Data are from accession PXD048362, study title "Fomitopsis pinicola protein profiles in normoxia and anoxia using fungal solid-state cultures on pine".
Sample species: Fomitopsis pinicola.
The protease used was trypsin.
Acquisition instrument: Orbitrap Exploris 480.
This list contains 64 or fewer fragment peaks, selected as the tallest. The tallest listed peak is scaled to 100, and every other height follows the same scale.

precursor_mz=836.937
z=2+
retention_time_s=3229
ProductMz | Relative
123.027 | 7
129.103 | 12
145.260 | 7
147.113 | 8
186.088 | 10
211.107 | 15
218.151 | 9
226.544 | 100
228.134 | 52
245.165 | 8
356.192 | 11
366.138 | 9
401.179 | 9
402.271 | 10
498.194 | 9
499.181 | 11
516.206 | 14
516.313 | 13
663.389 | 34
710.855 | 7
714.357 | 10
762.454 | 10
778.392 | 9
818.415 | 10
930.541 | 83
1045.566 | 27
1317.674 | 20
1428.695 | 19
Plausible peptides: {"VQQGSQDPAVFNALAK": "99%"}
Explained intensity: 61%
Cleavages seen: 10 of 15
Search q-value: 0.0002
Residues whose order the peaks leave open: V1-Q2, G4-Q6, P8-A9, A13-L14
Peak annotations:
129.10	y1-H2O
147.11	y1
186.09	QG internal
211.11	b2-NH3
218.15	y2
228.13	b2
356.19	b3
401.18	QQGS internal
402.27	y4
516.31	y5
663.39	y6
762.45	y7
778.39	y15-H2O(2+)
930.54	y9
1045.57	y10
1317.67	y13